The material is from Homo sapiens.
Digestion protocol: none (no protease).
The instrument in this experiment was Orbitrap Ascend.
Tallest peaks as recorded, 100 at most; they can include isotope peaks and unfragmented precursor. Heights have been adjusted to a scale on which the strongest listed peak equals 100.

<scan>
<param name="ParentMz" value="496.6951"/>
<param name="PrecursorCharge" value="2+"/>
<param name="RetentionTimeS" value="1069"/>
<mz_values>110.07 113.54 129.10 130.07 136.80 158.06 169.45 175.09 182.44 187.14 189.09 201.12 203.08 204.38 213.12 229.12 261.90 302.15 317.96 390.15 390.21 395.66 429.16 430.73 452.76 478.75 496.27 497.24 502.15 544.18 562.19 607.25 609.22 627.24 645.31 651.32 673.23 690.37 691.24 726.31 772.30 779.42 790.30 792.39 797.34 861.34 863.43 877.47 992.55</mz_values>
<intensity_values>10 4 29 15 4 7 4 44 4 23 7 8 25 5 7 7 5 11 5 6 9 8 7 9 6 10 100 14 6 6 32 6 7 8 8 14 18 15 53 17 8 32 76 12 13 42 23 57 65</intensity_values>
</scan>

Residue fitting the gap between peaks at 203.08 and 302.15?
It works out to 99.07, which fits valine (V) (residue mass 99.07).

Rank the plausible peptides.
  MAVEGDHSM[+15.9949] (0.99)

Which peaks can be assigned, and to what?
mz,ion
390.15,y3
562.19,y5
691.24,y6
790.30,y7
395.66,y7(2+)
861.34,y8
203.08,b2
302.15,b3
189.09,y2-64
544.18,y5-18
627.24,y6-64
673.23,y6-18
726.31,y7-64
772.30,y7-18
797.34,y8-64
175.09,a2
201.12,internal VE-28
229.12,internal VE
110.07,immonium H

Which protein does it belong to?
Neurobeachin-like protein 2 (NBEAL2, Q6ZNJ1), residues 432 to 440.

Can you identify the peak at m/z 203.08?
m/z 203.08 is due to b2, that is, the first 2 residues (MA), charge 1+.

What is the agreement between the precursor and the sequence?
We calculate m/z 496.6942, so the error is +1.7 ppm.